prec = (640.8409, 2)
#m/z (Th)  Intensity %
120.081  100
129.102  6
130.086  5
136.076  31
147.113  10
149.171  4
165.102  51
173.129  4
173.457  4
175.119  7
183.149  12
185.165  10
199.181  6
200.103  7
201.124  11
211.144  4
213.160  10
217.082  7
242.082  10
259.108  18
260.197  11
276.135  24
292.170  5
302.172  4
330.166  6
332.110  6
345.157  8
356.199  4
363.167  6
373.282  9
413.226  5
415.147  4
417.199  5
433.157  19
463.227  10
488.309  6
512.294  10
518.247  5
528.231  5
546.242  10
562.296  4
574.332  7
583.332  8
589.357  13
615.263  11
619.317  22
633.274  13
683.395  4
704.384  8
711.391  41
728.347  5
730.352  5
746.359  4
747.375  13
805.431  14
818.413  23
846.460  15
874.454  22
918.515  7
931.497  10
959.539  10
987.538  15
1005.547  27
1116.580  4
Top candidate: FQSLTDTDILK
Probability correct: 99%
Theoretical neutral mass: 1279.6660 Da | Cleavages seen: 9 of 10 | Protein match: Chaperone protein HtpG (htpG, Q8RGH4) | Taxon: Fusobacterium nucleatum | Stretches of unproven order: F1-Q2
Peaks accounted for: immonium F = 120.08, y1-H2O = 129.10, y1-NH3 = 130.09, y1 = 147.11, b2-NH3 = 259.11, y2 = 260.20, b2 = 276.14, int. SLT = 302.17, int. LTD = 330.17, int. DTD = 332.11, b3-H2O = 345.16, b3 = 363.17, y3 = 373.28, int. SLTD = 417.20, int. TDTD = 433.16, y4 = 488.31, y5 = 589.36, y6 = 704.38, y7 = 805.43, y8 = 918.52, y9-H2O = 987.54, y9 = 1005.55, y10-NH3 = 1116.58
Probably co-isolated: RANAVAQYLIAQGVSSNR (3+), giving y1 = 175.12, b4 = 413.23, y4 = 463.23, b5 = 512.29, y5 = 562.30, b6 = 583.33, y6 = 619.32, b7 = 711.39, y7 = 747.38, y8 = 818.41, b8 = 874.45, y9 = 931.50

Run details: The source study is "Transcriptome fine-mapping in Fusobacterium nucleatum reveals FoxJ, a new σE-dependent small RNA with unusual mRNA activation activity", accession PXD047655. The material is from Fusobacterium nucleatum subsp. nucleatum ATCC 23726. Recorded for this sample: strain: ATCC 23726; material: cells; genome: NZ_CP028109.1. For digestion, trypsin was used. The spectra come from Orbitrap Fusion, and fragmentation was by HCD.